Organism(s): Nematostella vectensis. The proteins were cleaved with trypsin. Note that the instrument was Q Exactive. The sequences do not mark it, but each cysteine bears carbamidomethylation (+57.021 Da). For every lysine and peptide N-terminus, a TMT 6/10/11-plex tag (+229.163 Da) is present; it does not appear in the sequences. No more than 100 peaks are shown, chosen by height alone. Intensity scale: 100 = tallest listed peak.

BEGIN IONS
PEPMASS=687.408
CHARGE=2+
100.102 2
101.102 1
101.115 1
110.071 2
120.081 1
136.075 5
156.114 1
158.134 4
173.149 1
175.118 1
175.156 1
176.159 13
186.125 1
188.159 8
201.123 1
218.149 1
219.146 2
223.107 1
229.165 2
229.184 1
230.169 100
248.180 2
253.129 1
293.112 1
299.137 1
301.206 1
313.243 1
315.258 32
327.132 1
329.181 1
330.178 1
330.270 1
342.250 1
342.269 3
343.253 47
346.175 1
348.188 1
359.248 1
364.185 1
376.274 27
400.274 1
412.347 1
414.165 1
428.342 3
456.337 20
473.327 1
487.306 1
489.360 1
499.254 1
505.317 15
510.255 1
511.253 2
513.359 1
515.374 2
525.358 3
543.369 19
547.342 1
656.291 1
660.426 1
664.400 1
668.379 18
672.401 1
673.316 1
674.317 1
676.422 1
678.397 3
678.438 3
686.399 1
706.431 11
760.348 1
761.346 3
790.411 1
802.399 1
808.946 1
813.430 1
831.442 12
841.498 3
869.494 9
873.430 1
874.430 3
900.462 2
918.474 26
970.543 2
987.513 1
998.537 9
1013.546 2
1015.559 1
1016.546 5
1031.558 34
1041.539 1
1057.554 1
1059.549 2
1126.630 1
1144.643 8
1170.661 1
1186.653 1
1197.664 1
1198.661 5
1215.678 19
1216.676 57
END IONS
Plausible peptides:
1. ILSYYEK (prob. 99%)
Molecular formula: C60[13C]8H106N10[15N]2O17 | Calculated mass: 1372.8008 Da | Matched intensity: 70% | Bond coverage: 6 of 6 | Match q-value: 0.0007 | Source protein: Aminopeptidase (NEMVEDRAFT_v1g102784, A7S394) | Observed mass: 1372.801 Da | Residues whose order the peaks leave open: none
Peak annotations: y1 +K (376.274); y2 +E (505.317); y3 +Y (668.379); y4 +Y (831.442); y5 +S (918.474); y6 +L (1031.558); b1 +I (343.253); b2 +L (456.337); b3 +S (543.369); b4 +Y (706.431); b5 +Y (869.494); b6 +E (998.537); y1-NH3 (359.248); y2-H2O (487.306); y4-H2O (813.430); y5-H2O (900.462); y6-H2O (1013.546); b3-H2O (525.358); a1 (315.258); a2 (428.342); a3 (515.374); a4 (678.438); a5 (841.498); a6 (970.543); precursor-H2O++ (678.397); internal LS (201.123); internal YE (293.112); internal YY-CO (299.137); internal YY (327.132); internal LSY-H2O (346.175); internal LSY (364.185); internal SYY (414.165); Imm-Y (136.075); cleaved tag (230.169)